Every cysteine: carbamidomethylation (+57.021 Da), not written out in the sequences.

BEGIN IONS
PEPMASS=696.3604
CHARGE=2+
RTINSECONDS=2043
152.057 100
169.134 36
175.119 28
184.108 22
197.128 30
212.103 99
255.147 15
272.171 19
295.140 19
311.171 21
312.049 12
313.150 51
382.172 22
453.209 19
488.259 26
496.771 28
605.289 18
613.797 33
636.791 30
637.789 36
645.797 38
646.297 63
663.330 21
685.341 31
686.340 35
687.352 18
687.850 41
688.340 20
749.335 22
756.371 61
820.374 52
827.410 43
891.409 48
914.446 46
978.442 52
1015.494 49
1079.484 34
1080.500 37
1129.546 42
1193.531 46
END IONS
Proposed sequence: INGDRAEIHNPR
Confidence: high
Modifications: none; Chemical formula: C57H94N22O19; Theoretical neutral mass: 1390.7066 Da; Error: -0.2 ppm; Protein match: Xylose ABC transporter, ATP-binding protein (xylG, Q5LV39); Protein's organism: Ruegeria pomeroyi; Precursor neutral mass: 1390.706 Da
Ions assigned: y1 = 175.119 | y2-NH3 = 255.147 | y2 = 272.171 | b4-H2O = 382.172 | y8-NH3++ = 488.259 | y8++ = 496.771 | precursor-H2O++ = 687.352 | precursor-NH3++ = 687.850 | b7 = 756.371
Apparently also in the isolation window: VPNTSAANM[Oxidation]AQNR [z=2] - b2 = 197.128 | b3 = 311.171 | y6 = 749.335 | y7 = 820.374 | y8 = 891.409 | y9 = 978.442 | y10 = 1079.484 | y11 = 1193.531

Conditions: The study covers Alteromonas macleodii and Ruegeria pomeroyi DSS-3. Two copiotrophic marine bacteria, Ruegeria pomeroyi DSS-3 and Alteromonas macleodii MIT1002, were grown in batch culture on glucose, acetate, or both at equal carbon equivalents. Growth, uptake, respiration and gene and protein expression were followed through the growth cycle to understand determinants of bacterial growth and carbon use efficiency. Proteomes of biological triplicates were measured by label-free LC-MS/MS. The digest was prepared with trypsin. The data come from Orbitrap Fusion.